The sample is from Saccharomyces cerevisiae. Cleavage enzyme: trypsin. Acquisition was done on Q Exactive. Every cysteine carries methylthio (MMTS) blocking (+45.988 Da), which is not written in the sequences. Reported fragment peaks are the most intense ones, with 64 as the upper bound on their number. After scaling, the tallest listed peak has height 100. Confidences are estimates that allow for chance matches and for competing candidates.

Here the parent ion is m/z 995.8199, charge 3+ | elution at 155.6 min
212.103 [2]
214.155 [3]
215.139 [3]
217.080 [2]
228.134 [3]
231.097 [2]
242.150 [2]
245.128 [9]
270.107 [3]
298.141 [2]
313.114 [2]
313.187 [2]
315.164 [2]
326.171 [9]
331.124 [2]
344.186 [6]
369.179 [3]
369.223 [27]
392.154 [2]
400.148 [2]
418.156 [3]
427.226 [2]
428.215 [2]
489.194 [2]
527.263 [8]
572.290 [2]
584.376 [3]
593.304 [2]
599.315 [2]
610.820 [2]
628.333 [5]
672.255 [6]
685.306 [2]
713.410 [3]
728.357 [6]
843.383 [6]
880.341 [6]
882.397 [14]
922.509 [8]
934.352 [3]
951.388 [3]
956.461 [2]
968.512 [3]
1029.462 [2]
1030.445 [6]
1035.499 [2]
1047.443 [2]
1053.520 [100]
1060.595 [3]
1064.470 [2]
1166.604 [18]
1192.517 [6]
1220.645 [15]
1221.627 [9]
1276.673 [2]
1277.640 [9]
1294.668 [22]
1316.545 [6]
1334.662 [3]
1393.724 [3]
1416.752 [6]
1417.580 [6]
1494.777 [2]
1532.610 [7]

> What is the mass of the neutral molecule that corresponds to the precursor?
It is 2984.438 Da, since (m/z − 1.00728) × 3 gives that value.

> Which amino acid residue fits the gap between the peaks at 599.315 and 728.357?
Gap of 129.042 observed, consistent with residue mass 129.043 for glutamate (E).

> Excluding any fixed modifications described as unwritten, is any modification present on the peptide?
None to report.

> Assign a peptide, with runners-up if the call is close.
DSQSANNYALQLADTVQIPLDETEPPR
Confidence: 0.99

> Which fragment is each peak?
1053.520 (y9), 369.223 (y3), 1294.668 (y11), 1166.604 (y10), 1277.640 (y11-17), 326.171 (internal-PLD), 527.263 (y9^2+), 843.383 (y7), 1192.517 (b11), 728.357 (y6), 880.341 (b8), 934.352 (b9-17), 228.134 (internal-VQ), 418.156 (b4), 951.388 (b9), 1393.724 (y12), 214.155 (internal-LQ-28), 599.315 (y5), 685.306 (internal-PLDETE), 242.150 (internal-LQ), 331.124 (b3), 1064.470 (b10), 313.187 (internal-ALQ), 1035.499 (y9-18), 1494.777 (y13), 313.114 (b3-18), 231.097 (internal-ET), 1047.443 (b10-17), 489.194 (b5), 956.461 (y8), 400.148 (b4-18), 217.080 (internal-DT), 392.154 (internal-NNY), 428.215 (internal-QLAD)